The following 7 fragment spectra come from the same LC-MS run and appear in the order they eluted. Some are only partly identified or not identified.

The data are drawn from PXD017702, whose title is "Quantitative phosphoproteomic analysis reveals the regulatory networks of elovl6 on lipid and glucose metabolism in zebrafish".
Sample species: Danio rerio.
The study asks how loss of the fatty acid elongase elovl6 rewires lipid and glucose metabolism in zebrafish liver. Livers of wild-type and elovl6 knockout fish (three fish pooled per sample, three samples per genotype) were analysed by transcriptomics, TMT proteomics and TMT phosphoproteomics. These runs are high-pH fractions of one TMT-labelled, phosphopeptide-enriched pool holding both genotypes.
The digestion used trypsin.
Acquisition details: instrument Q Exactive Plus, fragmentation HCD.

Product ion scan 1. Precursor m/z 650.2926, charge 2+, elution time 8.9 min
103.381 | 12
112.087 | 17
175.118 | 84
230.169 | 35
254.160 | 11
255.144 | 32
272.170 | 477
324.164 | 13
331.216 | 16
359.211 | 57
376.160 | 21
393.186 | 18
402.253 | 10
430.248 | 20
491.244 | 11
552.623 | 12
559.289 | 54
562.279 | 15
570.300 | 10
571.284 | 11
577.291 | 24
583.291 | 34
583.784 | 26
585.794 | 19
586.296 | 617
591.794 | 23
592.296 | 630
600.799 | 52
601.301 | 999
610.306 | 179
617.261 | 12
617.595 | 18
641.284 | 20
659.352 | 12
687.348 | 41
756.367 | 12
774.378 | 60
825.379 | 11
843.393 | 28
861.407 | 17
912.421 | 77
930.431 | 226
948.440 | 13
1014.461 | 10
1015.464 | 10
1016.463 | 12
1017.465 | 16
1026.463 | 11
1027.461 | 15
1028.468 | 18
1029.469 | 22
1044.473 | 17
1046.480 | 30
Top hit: [TMT6plex]-EAEQSSS[Phospho]PR
Assignment confidence: near certain, 99%
What each peak is:
112.087	imm(R-NH3)
175.118	y1
230.169	whole tag
254.160	y2-H2O
255.144	y2-NH3
272.170	y2
331.216	a1
359.211	b1
402.253	a2
430.248	b2
559.289	b3
601.301	parent-H3PO4^2
641.284	parent-H2O^2
659.352	a4
687.348	b4
756.367	b5-H2O
774.378	b5
843.393	b6-H2O
861.407	b6
930.431	b7-H3PO4

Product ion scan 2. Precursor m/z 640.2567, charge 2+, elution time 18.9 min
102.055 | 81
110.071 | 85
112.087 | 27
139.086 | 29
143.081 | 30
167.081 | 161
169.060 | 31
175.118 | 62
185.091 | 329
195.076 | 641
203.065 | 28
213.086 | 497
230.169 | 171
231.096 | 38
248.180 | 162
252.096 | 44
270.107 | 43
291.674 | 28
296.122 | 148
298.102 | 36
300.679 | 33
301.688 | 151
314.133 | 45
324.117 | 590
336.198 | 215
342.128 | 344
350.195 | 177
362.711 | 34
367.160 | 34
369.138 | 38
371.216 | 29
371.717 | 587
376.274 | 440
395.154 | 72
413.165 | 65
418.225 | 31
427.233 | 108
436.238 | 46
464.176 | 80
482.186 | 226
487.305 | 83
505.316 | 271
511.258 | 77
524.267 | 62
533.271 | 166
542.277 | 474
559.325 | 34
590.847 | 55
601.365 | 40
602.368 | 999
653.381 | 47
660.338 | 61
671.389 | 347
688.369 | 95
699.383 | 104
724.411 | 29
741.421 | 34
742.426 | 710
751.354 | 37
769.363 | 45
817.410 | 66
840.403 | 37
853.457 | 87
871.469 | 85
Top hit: [Acetyl]-S[Phospho]TEAS[Phospho]PEK[TMT6plex]
Assignment confidence: very likely, 85%
Lower-ranked matches: [Acetyl]-ST[Phospho]EAS[Phospho]PEK[TMT6plex], long shot, 10%
Too few site-determining ions to place the modification firmly.
What each peak is for the first candidate:
102.055	imm(E)
213.086	b2-H3PO4
230.169	whole tag
231.096	int TE
336.198	y4-H3PO4^2
342.128	b3-H3PO4
371.717	y5-H3PO4^2
376.274	y1
413.165	b4-H3PO4
436.238	y6-H3PO4^2
487.305	y2-H2O
505.316	y2
602.368	y3
671.389	y4-H3PO4
742.426	y5-H3PO4
751.354	y4-H2O
769.363	y4
840.403	y5
871.469	y6-H3PO4

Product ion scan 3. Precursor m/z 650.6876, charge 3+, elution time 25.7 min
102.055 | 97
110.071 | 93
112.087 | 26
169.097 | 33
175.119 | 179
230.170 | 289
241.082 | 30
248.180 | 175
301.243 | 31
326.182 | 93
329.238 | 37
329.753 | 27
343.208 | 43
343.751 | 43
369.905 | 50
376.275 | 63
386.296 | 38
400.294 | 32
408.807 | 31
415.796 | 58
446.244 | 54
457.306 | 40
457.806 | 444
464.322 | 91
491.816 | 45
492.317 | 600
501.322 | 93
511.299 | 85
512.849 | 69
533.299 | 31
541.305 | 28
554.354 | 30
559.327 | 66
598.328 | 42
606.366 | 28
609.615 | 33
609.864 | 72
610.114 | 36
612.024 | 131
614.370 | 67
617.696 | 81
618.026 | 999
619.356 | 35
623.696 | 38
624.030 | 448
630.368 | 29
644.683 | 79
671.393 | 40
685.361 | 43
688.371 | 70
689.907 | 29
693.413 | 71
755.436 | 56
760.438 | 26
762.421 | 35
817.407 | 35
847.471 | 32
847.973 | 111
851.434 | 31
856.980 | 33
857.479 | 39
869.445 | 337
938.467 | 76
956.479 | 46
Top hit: [TMT6plex]-VK[TMT6plex]LDS[Phospho]PSSSPAPAR
Assignment confidence: near certain, 99%
What each peak is:
112.087	imm(R-NH3)
169.097	int PA
175.119	y1
230.170	whole tag
301.243	a1
326.182	y3-NH3
329.238	b1
343.208	y3
343.751	b2^2
400.294	b3^2
457.806	b4^2
492.317	b5-H3PO4^2
511.299	y5
541.305	b5^2
598.328	y6
618.026	parent-H3PO4^3
644.683	parent-H2O^3
671.393	b9-H3PO4^2
685.361	y7
755.436	b11-H3PO4^2
762.421	y13-H3PO4^2
851.434	y9-H2O
869.445	y9
938.467	y10-H3PO4

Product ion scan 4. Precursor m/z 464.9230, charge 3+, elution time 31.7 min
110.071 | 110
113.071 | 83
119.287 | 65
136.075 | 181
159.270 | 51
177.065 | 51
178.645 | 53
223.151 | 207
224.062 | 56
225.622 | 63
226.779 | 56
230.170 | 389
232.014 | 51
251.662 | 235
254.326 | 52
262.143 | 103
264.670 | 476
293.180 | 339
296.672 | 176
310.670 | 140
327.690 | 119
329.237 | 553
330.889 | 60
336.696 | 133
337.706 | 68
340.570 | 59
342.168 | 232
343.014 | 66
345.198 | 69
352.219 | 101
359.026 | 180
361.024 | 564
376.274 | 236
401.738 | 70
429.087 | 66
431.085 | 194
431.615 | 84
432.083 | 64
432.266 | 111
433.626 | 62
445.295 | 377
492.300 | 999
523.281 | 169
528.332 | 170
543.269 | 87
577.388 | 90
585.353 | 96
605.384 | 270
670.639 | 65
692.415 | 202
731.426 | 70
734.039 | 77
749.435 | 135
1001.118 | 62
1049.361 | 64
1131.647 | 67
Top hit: [TMT6plex]-VYISGTS[Phospho]K[TMT6plex]
Assignment confidence: near certain, 99%
What each peak is:
136.075	imm(Y)
223.151	y2-H3PO4^2
230.170	whole tag
329.237	b1
342.168	y4-H2O^2
376.274	y1
432.266	parent-H3PO4^3
445.295	y2-H3PO4
492.300	b2
543.269	y2
577.388	a3
605.384	b3
692.415	b4
731.426	b5-H2O
749.435	b5

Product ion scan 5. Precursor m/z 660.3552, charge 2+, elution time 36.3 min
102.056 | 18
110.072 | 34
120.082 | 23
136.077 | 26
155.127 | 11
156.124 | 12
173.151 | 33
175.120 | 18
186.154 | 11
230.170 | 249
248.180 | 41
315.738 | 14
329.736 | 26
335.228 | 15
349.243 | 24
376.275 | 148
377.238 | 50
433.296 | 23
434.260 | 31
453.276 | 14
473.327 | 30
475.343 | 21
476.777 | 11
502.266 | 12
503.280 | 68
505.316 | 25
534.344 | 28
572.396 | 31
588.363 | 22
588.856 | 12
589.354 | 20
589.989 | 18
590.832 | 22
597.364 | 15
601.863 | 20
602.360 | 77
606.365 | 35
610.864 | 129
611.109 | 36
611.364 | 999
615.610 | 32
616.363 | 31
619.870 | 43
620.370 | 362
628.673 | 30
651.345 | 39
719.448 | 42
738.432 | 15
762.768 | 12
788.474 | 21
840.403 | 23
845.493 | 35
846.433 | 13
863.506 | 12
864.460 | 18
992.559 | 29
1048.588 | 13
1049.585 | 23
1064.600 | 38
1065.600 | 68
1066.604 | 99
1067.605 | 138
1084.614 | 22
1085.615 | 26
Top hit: [TMT6plex]-FGS[Phospho]LTEK[TMT6plex]
Assignment confidence: near certain, 99%
What each peak is:
102.056	imm(E)
120.082	imm(F)
230.170	whole tag
349.243	a1
376.275	y1
377.238	b1
434.260	b2
503.280	b3-H3PO4
505.316	y2
606.365	y3
611.364	parent-H3PO4^2
616.363	b4-H3PO4
651.345	parent-H2O^2
719.448	y4
788.474	y5-H3PO4
845.493	y6-H3PO4

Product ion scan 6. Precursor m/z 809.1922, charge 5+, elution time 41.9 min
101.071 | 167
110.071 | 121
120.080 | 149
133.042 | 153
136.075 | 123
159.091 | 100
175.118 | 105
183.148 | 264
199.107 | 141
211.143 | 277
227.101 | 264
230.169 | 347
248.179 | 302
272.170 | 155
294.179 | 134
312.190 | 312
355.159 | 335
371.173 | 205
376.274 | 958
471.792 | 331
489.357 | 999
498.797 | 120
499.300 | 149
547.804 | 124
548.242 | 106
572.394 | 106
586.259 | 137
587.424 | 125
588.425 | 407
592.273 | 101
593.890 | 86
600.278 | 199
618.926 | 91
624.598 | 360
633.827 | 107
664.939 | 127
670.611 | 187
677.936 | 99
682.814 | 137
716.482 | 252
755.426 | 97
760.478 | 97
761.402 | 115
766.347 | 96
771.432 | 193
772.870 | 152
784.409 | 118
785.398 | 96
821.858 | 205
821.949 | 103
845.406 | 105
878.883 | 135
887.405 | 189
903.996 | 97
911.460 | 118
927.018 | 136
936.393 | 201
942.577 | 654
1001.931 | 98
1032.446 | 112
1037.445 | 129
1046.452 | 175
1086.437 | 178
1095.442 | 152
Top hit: [TMT6plex]-GIHNFRAS[Phospho]GDYDNDC[Carbamidomethyl]SAPLTPLC[Carbamidomethyl]TQPEQVIK[TMT6plex]
Assignment confidence: very likely, 90%
What each peak is:
101.071	imm(Q)
110.071	imm(H)
120.080	imm(F)
133.042	imm(C(cam))
136.075	imm(Y)
183.148	int PL-CO
199.107	int TP
211.143	int PL
227.101	int PE
230.169	whole tag
294.179	int PLT-H2O
312.190	int PLT
355.159	int QPE
371.173	int PLC[Carbamidomethyl]
376.274	y1
471.792	y6^2
489.357	y2
547.804	b8-H3PO4^2
548.242	b12^3
586.259	b13^3
588.425	y3
600.278	int PLC[Carbamidomethyl]TQ
624.598	b14^3
633.827	b10-H3PO4^2
677.936	b15^3
682.814	b10^2
716.482	y4
771.432	y11^2
772.870	b12-H3PO4^2
821.858	b12^2
821.949	y12^2
878.883	b13^2
887.405	b14-H3PO4^2
927.018	y14^2
936.393	b14^2
942.577	y6
1046.452	b17-H3PO4^2
1086.437	b17-H2O^2
1095.442	b17^2

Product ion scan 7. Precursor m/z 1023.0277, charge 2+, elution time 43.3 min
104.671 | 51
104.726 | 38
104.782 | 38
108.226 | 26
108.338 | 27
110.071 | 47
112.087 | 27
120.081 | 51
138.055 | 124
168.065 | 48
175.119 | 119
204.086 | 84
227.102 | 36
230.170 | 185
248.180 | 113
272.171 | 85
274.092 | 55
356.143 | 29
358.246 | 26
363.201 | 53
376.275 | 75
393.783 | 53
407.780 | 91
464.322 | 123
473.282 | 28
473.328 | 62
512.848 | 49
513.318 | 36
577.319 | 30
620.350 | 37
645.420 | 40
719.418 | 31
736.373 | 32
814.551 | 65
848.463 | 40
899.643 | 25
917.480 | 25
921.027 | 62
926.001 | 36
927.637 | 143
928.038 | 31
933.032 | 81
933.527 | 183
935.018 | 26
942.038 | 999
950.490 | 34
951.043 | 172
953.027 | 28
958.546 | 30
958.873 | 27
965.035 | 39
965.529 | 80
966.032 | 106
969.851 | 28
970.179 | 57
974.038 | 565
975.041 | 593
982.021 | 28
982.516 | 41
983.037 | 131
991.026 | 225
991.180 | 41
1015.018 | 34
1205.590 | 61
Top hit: [TMT6plex]-M[Oxidation]SLPLSRS[Phospho]EVFGQLR
Assignment confidence: likely, 80%
Lower-ranked matches: [TMT6plex]-M[Oxidation]SLPLS[Phospho]RSEVFGQLR, long shot, 15%
Too few site-determining ions to place the modification firmly.
What each peak is for the first candidate:
112.087	imm(R-NH3)
120.081	imm(F)
175.119	y1
230.170	whole tag
473.282	y4
577.319	b3
620.350	y5
719.418	y6
848.463	y7
917.480	y8-H3PO4
974.038	parent-H3PO4^2
991.026	parent-CH4SO^2